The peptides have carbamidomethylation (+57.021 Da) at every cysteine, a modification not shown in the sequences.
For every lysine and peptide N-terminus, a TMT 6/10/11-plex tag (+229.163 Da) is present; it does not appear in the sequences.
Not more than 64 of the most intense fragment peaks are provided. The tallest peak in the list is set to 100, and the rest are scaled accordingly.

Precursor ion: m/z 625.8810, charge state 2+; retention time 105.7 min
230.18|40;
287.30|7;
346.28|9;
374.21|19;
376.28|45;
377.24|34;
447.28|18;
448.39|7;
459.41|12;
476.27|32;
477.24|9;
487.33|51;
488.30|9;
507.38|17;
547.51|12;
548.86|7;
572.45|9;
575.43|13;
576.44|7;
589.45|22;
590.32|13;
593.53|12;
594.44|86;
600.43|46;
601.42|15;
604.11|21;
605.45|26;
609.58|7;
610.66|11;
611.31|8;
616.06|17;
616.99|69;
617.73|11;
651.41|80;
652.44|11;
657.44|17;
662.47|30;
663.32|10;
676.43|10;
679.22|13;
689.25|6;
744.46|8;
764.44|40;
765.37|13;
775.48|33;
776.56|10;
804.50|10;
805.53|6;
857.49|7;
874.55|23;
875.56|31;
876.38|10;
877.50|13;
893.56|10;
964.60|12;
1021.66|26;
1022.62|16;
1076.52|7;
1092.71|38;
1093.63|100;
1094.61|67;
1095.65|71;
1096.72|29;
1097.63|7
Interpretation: GSLLGSMK (confidence 99%)
Elemental formula: C49[13C]8H101N11[15N]2O15S | Theoretical neutral mass: 1249.7470 Da | Backbone bonds with an ion: 7 of 7 | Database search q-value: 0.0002 | Source protein: Junctophilin-1 (JPH1, Q9HDC5) | Residues: 215-222 | Taxon: Homo sapiens | Measured neutral mass: 1249.747 Da | Order not fixed by the main ion series: none
Peak labels: 594.44: y3 | 651.41: y4 | 616.99: precursor-H2O 2+ | 487.33: b3 | 600.43: b4 | 376.28: y1 | 764.44: y5 | 875.56: b7 | 374.21: b2 | 507.38: y2 | 657.44: b5 | 601.42: b4 13C | 877.50: y6 | 765.37: y5 13C | 459.41: a3 | 964.60: y7 | 652.44: y4 13C | 876.38: b7 13C | 488.30: b3 13C | 346.28: a2 | 572.45: a4 | 744.46: b6 | 287.30: b1 | 857.49: b7-H2O

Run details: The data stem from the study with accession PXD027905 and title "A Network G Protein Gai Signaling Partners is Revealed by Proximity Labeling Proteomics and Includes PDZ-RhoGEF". Organism of origin: Homo sapiens. Proteolysis was carried out with trypsin. Acquisition: CID on Orbitrap Fusion. Low-resolution MS/MS; allow 0.5 m/z on fragment masses.